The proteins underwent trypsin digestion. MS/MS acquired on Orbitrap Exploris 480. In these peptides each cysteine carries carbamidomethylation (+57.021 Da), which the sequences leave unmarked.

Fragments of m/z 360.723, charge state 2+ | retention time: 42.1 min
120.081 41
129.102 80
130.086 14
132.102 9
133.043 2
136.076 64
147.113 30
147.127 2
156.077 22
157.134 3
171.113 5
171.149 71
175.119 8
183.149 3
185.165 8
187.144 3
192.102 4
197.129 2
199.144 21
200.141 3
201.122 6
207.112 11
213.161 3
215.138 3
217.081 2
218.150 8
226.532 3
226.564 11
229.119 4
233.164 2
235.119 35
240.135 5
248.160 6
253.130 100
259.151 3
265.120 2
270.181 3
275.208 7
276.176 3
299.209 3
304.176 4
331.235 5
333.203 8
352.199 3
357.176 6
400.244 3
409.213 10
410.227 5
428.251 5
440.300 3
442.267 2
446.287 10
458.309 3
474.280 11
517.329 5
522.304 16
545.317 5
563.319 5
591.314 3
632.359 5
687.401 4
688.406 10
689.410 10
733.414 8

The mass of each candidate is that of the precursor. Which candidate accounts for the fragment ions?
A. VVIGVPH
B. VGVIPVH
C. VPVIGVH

Choice A, VVIGVPH. Matched b and y ions by option: 5 for A, 2 for B and 2 for C.

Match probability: 95%
What each peak is: 156.077 y1; 171.149 a2; 199.144 b2; 235.119 y2-18; 253.130 y2; 270.181 int VIG; 352.199 y3; 522.304 y5